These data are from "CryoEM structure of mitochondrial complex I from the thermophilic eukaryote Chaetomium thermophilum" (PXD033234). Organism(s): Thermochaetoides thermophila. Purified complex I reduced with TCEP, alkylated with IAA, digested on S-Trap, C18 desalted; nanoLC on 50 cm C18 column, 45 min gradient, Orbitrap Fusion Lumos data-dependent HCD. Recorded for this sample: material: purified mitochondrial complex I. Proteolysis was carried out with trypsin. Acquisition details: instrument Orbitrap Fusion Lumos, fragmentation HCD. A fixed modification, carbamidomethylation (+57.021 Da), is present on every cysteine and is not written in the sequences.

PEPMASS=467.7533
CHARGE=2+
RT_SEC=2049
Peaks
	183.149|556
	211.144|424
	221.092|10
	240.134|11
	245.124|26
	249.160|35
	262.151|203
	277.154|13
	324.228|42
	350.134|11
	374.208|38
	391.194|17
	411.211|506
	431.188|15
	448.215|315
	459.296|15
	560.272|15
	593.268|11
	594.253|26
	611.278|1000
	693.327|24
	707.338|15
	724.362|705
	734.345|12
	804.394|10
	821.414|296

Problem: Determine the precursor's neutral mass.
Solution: Taking the proton mass 1.00728 off the m/z and then multiplying by 2 gives 933.492 Da.

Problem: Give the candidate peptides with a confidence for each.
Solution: LPLYGESR - 99%

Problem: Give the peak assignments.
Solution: 262.151 y2 +SR, 391.194 y3 +E, 448.215 y4 +G, 611.278 y5 +Y, 724.362 y6 +L, 821.414 y7 +P, 411.211 y7^2, 211.144 b2 +LP, 324.228 b3 +L, 245.124 y2-NH3, 431.188 y4-NH3, 593.268 y5-H2O, 594.253 y5-NH3, 707.338 y6-NH3, 804.394 y7-NH3, 183.149 a2, 221.092 YG internal, 249.160 LY-CO internal, 277.154 LY internal, 350.134 YGE internal, 374.208 PLY internal, 560.272 PLYGE internal

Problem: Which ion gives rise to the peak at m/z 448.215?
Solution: The ion observed at m/z 448.215 is y4. It represents the last 4 residues (GESR), charge 1+.

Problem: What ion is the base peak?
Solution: Identity of m/z 611.278: y5 - the last 5 residues (YGESR), charge 1+.

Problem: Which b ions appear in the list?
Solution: b2 and b3.